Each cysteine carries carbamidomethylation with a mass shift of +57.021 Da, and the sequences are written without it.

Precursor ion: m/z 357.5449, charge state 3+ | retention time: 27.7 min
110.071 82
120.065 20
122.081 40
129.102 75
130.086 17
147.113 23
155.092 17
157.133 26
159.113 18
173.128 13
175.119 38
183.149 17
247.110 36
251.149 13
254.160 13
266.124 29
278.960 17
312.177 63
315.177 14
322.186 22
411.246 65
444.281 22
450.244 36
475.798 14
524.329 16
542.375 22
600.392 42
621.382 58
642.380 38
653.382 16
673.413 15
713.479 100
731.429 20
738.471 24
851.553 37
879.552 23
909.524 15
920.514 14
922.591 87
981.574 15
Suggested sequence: AQKTPTSPLK - probable, 85%; or AKTQPTSLPK - unlikely, 5%
Another sequence also explains some of the peaks.
Molecular formula: C47H83N13O15
Calculated monoisotopic mass: 1069.6132 Da
Matched intensity: 15%
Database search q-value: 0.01
Protein's organism: Homo sapiens
Peaks accounted for under the best match: 147.113 = y1 | 444.281 = y4 | 642.380 = y6 | 129.102 = y1-H2O | 130.086 = y1-NH3 | 981.574 = y9-H2O

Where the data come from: Material from Homo sapiens was analysed. No protease step here; the peptides were measured undigested. Mass spectrometer used: Orbitrap Fusion Lumos.